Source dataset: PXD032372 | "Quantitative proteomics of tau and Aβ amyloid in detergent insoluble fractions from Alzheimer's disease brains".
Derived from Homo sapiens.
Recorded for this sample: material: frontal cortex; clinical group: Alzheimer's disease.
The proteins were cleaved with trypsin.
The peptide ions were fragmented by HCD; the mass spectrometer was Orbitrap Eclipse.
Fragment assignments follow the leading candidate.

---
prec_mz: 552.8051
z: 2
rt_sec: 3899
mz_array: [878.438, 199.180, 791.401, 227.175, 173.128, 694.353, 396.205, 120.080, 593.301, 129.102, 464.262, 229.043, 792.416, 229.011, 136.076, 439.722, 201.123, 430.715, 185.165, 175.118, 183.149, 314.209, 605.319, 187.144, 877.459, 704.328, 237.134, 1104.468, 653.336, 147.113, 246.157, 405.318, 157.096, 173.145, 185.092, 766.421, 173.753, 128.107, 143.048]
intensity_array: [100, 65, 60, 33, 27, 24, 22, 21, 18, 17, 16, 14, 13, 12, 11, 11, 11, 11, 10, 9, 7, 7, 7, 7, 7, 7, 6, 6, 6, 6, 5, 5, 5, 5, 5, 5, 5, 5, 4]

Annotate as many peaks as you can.
175.12: y1
246.16: y2
464.26: y4
593.30: y5
694.35: y6
791.40: y7
396.21: y7++
878.44: y8
439.72: y8++
227.18: b2
314.21: b3
430.72: y8-H2O++
199.18: a2
157.10: internal SP-CO
173.13: internal LS-CO
185.09: internal SP
201.12: internal LS
120.08: Imm-F

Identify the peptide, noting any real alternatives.
LLSPTEAFAR
P(correct): 99%

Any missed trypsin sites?
Missed sites: 0.

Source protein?
Disks large-associated protein 4 (DLGAP4, Q9Y2H0), residues 33 to 42.

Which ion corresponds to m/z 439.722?
The peak at m/z 439.722 belongs to y8++, i.e. the last 8 residues (SPTEAFAR), charge 2+.

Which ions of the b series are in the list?
b2 and b3.